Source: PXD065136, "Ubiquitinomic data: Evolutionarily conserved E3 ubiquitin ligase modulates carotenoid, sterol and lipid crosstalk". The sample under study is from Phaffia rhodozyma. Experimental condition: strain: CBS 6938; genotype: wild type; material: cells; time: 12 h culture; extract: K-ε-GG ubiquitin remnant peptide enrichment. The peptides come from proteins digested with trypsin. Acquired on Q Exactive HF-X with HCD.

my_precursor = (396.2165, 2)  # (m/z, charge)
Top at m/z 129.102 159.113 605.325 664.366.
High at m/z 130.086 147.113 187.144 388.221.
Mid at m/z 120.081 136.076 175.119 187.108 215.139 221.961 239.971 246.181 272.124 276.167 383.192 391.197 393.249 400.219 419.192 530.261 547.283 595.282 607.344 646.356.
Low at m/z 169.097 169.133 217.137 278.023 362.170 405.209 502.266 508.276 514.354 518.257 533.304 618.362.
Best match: SVSLETR
Confidence: highly likely
Explained intensity: 24%
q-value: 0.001
Protein: Uncharacterized protein (A0A0F7SL28)
Protein positions: 498-504
Measured neutral mass: 790.418 Da
Stretches of unproven order: S1-V2, S3-L4
Peak assignments: 159.113 = a2, 605.325 = y5, 187.108 = b2, 276.167 = y2, 175.119 = y1, 169.097 = b2-H2O, 405.209 = y3